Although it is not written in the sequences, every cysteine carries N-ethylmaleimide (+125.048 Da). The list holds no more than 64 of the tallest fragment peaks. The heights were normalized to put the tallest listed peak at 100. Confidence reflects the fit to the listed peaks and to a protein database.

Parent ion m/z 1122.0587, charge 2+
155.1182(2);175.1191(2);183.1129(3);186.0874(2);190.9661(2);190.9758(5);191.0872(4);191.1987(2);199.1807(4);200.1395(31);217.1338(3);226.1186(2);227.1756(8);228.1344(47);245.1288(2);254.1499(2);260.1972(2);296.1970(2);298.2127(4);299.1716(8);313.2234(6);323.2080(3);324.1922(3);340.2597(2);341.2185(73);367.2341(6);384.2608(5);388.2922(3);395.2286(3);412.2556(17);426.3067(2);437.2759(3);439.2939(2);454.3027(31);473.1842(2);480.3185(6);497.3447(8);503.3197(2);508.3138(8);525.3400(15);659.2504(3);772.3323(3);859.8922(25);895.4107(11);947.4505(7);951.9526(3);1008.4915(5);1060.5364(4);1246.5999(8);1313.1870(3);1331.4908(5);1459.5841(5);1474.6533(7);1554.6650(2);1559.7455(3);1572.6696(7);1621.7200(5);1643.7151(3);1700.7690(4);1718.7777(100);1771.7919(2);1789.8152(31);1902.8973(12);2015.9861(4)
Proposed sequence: NILLAPFCGEISCEDKIK
ID confidence: 0.99
Modified residues: only the fixed ones
Molecular formula: C100H159N23O31S2
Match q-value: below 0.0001
Neutral mass: 2242.103 Da
Annotated peaks:
ion	m/z
y13	1718.7777
b3	341.2185
b2	228.1344
y14	1789.8152
a2	200.1395
b4	454.3027
y13²⁺	859.8922
b5	525.3400
y15	1902.8973
y14²⁺	895.4107
a5	497.3447
internal IL	227.1756
y10	1246.5999
b5-NH3	508.3138
y7	947.4505
y11	1474.6533
a3	313.2234
y12	1621.7200
y16²⁺	1008.4915
y8	1060.5364
y16	2015.9861
y13-H2O	1700.7690
internal LLA	298.2127
internal IL-CO	199.1807
y15²⁺	951.9526
internal PFCGEI	772.3323
y3	388.2922
internal PFCGE	659.2504
b4-NH3	437.2759
b3-H2O	323.2080
b3-NH3	324.1922
internal PF-CO	217.1338
a4	426.3067
y2	260.1972
y4	503.3197
y14-H2O	1771.7919
internal PFC	473.1842
internal PF	245.1288
internal ILL	340.2597

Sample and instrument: The biological material was derived from Drosophila melanogaster. Sample details: strain: S2R+; material: cells; genotype: control knockdown (lacZ dsRNA). Proteolysis: trypsin. Note that the data were acquired on Q Exactive Plus with HCD fragmentation.